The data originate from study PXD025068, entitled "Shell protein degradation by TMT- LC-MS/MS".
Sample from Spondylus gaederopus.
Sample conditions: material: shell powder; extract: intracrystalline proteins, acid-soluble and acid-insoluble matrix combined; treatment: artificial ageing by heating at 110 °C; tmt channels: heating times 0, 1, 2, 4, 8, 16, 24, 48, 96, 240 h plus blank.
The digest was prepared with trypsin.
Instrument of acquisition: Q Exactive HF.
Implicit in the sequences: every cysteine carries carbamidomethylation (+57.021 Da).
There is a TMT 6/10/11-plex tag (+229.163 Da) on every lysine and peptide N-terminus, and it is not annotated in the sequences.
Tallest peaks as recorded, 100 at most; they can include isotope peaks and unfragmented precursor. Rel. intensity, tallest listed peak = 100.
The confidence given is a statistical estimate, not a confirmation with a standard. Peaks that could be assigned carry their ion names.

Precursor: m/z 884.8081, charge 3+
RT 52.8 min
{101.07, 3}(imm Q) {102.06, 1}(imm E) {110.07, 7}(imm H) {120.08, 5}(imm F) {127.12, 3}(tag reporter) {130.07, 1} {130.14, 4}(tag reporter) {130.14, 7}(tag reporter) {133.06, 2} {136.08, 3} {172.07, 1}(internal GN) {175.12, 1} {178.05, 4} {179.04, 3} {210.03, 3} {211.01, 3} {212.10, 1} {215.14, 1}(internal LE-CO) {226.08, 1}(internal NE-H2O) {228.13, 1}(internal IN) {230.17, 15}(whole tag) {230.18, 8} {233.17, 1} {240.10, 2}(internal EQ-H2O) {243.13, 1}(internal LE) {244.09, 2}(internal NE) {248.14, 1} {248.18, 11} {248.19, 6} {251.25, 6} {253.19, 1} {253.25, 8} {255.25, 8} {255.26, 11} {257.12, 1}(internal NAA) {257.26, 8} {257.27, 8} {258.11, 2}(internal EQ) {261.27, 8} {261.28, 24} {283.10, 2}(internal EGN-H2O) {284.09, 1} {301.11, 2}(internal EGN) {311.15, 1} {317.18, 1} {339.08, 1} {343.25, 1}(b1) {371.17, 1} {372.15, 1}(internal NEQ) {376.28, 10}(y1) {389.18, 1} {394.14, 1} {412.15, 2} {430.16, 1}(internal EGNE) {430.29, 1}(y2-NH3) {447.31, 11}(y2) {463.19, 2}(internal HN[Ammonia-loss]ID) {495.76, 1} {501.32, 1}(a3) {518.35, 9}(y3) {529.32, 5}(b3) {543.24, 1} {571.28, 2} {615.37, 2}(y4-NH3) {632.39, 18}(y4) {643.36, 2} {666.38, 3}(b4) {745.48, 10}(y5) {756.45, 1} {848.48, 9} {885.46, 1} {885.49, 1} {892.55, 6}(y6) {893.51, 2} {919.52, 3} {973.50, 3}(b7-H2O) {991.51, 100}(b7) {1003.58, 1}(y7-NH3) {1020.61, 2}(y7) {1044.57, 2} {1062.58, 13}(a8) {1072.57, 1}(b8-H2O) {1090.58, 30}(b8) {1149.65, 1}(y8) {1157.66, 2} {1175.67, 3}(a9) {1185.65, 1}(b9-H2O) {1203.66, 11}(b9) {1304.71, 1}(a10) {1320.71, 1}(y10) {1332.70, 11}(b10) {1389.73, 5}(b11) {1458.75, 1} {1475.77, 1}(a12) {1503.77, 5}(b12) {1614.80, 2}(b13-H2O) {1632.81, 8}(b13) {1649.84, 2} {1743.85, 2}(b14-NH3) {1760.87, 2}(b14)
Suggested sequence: LGEHN[Ammonia-loss]IDVLEGNEQFINAAK (0.55) or other (0.45)
Observed mass: 2651.402 Da